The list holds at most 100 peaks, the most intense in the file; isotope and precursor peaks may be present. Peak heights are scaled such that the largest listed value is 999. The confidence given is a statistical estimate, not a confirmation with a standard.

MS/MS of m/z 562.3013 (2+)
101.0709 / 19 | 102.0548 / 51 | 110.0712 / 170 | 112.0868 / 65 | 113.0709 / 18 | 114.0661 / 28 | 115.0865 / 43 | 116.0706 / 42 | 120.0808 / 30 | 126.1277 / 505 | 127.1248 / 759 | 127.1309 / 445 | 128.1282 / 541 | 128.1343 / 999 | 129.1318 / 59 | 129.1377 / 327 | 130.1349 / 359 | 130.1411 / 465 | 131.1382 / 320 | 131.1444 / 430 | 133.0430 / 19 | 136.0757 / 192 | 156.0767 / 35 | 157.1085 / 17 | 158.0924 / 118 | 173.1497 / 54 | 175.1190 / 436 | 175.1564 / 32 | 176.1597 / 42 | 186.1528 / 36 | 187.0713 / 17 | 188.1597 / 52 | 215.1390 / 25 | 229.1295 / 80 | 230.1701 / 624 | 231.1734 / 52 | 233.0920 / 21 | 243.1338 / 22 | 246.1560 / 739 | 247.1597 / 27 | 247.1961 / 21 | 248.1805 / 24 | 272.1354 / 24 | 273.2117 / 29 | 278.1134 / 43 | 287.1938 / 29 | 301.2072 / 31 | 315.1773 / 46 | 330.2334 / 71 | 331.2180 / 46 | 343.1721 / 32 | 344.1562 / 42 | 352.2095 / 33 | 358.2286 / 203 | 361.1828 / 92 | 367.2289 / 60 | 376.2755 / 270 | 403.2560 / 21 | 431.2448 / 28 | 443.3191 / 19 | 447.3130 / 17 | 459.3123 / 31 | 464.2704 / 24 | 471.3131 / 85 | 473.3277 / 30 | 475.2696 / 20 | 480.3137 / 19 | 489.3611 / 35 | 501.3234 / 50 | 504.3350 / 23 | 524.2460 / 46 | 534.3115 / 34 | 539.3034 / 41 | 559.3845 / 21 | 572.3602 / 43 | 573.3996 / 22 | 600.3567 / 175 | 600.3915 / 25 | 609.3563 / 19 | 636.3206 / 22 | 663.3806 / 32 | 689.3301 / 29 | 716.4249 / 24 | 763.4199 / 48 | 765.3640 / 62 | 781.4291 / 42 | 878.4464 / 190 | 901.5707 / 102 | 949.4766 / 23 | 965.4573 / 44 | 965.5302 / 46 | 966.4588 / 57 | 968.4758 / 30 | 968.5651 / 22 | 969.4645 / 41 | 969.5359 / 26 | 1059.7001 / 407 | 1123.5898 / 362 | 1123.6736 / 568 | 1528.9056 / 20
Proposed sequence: [+229.1629]-QLEYN[+0.9840]AR
Chance of being right: 99%
Modifications: a TMT 6/10/11-plex tag on the N-terminus and deamidation on N5
Formula: C46[13C]4H79N12[15N]O16
Monoisotopic mass: 1122.5872 Da
Mass error: +0.7 ppm
Bonds covered: 6 of 6
Source protein: Plakophilin-1 (PKP1, Q13835)
Organism: Homo sapiens
Neutral mass: 1122.588 Da
Assignments:
imm(Q) 101.0709
imm(E) 102.0548
imm(R-NH3) 112.0868
reporter 126.1277
reporter 127.1248
reporter 127.1309
reporter 128.1282
reporter 128.1343
reporter 129.1318
reporter 129.1377
reporter 130.1349
reporter 130.1411
reporter 131.1382
reporter 131.1444
imm(Y) 136.0757
y1-H2O 157.1085
y1-NH3 158.0924
y1 175.1190
y2-NH3 229.1295
tag ion 230.1701
tag ion M+1 231.1734
y2 246.1560
y2 M+1 247.1597
a1 330.2334
y3-H2O 343.1721
y3-NH3 344.1562
b1 358.2286
y3 361.1828
a2 443.3191
b2 471.3131
y4 524.2460
a3 572.3602
b3 600.3567
b4 763.4199
b5 878.4464
b6 949.4766
p 1123.5898

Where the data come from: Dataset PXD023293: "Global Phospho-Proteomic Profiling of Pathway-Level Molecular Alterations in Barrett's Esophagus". The sample under study is from Homo sapiens. Experimental condition: material: esophageal biopsy; multiplexed: Barrett's esophagus, paired adjacent normal and non-Barrett's control biopsies. Peptides were produced with trypsin as the protease. Data acquired on Q Exactive HF-X. Where isotope peaks gave a fragment's charge, it was converted to its singly charged m/z.